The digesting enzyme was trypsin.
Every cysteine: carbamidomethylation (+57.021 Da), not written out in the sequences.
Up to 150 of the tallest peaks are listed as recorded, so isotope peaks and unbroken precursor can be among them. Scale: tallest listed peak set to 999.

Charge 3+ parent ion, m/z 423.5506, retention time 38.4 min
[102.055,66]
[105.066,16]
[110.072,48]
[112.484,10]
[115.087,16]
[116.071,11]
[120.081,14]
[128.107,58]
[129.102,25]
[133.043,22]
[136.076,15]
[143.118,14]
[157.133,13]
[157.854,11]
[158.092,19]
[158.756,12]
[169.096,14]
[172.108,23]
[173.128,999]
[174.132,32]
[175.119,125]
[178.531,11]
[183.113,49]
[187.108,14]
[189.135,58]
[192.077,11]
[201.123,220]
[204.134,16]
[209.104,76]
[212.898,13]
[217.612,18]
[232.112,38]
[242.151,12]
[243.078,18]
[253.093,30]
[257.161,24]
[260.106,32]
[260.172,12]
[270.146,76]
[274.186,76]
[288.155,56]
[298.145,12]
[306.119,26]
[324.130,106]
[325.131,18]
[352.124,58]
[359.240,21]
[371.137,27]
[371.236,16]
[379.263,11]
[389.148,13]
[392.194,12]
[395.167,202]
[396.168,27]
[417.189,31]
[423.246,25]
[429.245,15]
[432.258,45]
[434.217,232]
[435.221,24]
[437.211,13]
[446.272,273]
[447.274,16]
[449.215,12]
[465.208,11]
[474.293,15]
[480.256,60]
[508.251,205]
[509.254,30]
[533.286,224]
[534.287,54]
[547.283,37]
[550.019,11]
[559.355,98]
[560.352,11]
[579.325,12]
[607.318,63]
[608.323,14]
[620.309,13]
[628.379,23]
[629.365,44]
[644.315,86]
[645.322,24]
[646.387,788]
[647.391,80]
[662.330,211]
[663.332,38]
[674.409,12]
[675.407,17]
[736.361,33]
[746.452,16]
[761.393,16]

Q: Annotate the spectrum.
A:
175.12 → y1+ +R
274.19 → y2+ +V
434.22 → y3+ +C
217.61 → y3++
533.29 → y4+ +V
662.33 → y5+ +E
761.39 → y6+ +V
209.10 → b2+ +AH
324.13 → b3+ +D
395.17 → b4+ +A
508.25 → b5+ +L
607.32 → b6+ +V
736.36 → b7+ +E
158.09 → y1-NH3+
257.16 → y2-NH3+
417.19 → y3-NH3+
644.32 → y5-H2O+
306.12 → b3-H2O+
480.26 → a5+
579.33 → a6+
371.14 → internal EVC-H2O
389.15 → internal EVC
437.21 → internal HDAL
102.06 → Imm-E
110.07 → Imm-H
133.04 → Imm-C(cam)
325.13 → b3+ 13C
396.17 → b4+ 13C
435.22 → y3+ 13C
509.25 → b5+ 13C
534.29 → y4+ 13C
608.32 → b6+ 13C
645.32 → y5-H2O+ 13C
663.33 → y5+ 13C

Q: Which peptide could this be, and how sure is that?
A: AHDALVEVCVR, very strong, 99%

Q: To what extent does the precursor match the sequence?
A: Error -3.4 ppm vs. calculated m/z 423.5520.

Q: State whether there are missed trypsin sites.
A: Zero missed sites.